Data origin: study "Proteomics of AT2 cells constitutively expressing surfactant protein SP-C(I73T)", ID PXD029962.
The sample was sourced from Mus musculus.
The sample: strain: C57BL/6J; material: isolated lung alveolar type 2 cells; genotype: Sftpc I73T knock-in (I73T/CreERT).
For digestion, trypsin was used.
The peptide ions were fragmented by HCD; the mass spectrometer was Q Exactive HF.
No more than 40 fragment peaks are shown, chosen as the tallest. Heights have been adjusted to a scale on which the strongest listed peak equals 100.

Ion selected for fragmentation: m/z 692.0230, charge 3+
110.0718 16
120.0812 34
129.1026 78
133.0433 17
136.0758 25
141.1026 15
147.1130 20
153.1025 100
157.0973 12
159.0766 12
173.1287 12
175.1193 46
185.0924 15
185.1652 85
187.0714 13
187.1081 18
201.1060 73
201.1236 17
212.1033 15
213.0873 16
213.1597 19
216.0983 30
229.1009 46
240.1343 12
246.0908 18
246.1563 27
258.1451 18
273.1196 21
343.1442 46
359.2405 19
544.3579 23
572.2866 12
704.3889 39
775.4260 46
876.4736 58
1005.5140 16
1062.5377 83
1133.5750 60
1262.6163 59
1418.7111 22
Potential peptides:
- VLPMNTGVEAGETAC(+57.02)K(+57.02)LAR	very likely
Modifications: carbamidomethylation on C15 and carbamidomethylation on K16
Chemical formula: C86H148N26O29S2
Monoisotopic mass: 2073.0347 Da
Precursor mass error: +6.0 ppm
Bonds covered: 13 of 18
Species: Mus musculus
Neutral mass: 2073.047 Da
Explained peaks:
* 185.1652 = a2
* 1062.5377 = y9
* 129.1026 = GV-CO internal
* 201.1060 = PM-CO internal
* 1133.5750 = y10
* 1262.6163 = y11
* 876.4736 = y7
* 229.1009 = PM internal
* 775.4260 = y6
* 343.1442 = PMN internal
* 175.1193 = y1
* 704.3889 = y5
* 216.0983 = NT internal
* 246.1563 = y2
* 544.3579 = y4
* 1418.7111 = y13
* 273.1196 = NTG internal
* 359.2405 = y3
* 213.1597 = b2
* 246.0908 = MN internal
* 258.1451 = TGV internal
* 133.0433 = Imm-C(cam)
* 1005.5140 = y8
* 187.0714 = GE internal
* 240.1343 = TGV-H2O internal
* 157.0973 = GV internal
* 159.0766 = TG internal